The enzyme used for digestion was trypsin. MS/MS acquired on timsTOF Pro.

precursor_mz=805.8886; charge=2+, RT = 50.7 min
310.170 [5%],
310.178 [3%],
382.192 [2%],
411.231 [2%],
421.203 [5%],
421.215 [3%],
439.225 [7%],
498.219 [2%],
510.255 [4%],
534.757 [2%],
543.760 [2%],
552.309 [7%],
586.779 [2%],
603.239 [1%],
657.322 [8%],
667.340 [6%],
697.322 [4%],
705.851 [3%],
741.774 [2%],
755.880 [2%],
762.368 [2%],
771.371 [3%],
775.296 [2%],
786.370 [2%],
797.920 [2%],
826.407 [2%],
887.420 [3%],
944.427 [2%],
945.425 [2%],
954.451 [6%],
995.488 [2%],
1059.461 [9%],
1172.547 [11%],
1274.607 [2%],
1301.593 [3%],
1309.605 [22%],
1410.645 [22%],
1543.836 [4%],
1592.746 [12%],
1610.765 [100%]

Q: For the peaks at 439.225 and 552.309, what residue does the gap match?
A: The distance between the peaks is 113.084, which fits the residue mass of leucine or isoleucine (L/I), 113.084.

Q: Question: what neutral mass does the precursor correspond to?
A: The m/z less the proton mass (1.00728), all multiplied by 2, is 1609.763 Da.

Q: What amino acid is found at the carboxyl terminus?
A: That is lysine (K).

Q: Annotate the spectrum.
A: 310.18: y2 +YK, 510.26: y4 +AE, 657.32: y5 +F, 786.37: y6 +E, 887.42: y7 +T, 944.43: y8 +G, 1059.46: y9 +D, 1309.61: y11 +HL, 1410.65: y12 +T, 762.37: y13(2+) +L, 439.23: b4, 552.31: b5 +L, 667.34: b6 +D, 954.45: b9 +GTE, 1172.55: b11 +FA, 586.78: b11(2+), 1301.59: b12 +E, 421.20: y3-H2O, 697.32: y12-NH3(2+), 421.22: b4-H2O, 411.23: a4, 1610.77: parent, 945.43: y8 isotope

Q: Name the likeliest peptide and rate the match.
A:
- SLTHLDGTEFAEYK [almost certain]

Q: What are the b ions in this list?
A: b4, b5, b6, b9, b11 and b12.

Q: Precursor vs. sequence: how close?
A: The expected m/z is 805.8885, making the error +0.2 ppm.

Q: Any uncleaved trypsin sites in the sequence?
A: Count: 0.